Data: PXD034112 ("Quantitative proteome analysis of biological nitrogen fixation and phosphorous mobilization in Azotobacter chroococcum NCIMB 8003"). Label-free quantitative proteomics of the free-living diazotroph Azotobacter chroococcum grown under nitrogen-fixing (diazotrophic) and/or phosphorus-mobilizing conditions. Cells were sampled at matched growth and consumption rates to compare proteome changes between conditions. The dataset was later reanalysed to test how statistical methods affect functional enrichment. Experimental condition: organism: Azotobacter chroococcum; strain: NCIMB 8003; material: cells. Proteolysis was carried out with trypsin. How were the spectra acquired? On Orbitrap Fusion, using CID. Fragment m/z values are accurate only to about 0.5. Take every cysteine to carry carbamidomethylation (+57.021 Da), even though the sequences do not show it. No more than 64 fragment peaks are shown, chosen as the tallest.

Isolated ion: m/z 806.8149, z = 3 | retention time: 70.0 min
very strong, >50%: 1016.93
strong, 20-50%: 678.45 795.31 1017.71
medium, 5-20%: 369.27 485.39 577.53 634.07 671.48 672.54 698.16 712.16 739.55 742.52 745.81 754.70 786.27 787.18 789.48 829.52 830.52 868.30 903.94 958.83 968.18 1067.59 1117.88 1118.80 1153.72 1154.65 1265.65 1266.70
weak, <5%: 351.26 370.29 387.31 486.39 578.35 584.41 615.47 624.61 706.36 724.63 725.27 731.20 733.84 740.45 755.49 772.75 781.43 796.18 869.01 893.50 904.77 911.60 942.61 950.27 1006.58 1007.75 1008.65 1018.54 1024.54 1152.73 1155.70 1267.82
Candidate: LATTPEANIIKLPNISASVPQLK
Assignment confidence: secure, 99%
Also possible: nothing close
Molecular formula: C109H188N28O33; Monoisotopic mass: 2417.3894 Da; Precursor error: +13.8 ppm; Bond coverage: 14 of 22; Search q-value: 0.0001; Residues whose order the peaks leave open: L1-A2, P5-A7, N8-I9, P13-N14, P20-K23
Marked peaks:
- 1016.93: y19^2+
- 795.31: b15^2+
- 678.45: y19^3+
- 1117.88: y21^2+
- 829.52: y8
- 577.53: y11^2+
- 1153.72: y11
- 1067.59: y20^2+
- 754.70: y14^2+
- 698.16: y13^2+
- 712.16: y20^3+
- 485.39: y4
- 369.27: b4-H2O
- 1154.65: y11 iso1
- 742.52: y7
- 830.52: y8 iso1
- 671.48: y6
- 868.30: y16^2+
- 942.61: y9
- 781.43: b8-NH3
- 1006.58: b10-H2O
- 387.31: b4
- 911.60: b9
- 486.39: y4 iso1
- 1024.54: b10
- 893.50: b9-H2O
- 584.41: y5
- 1152.73: b11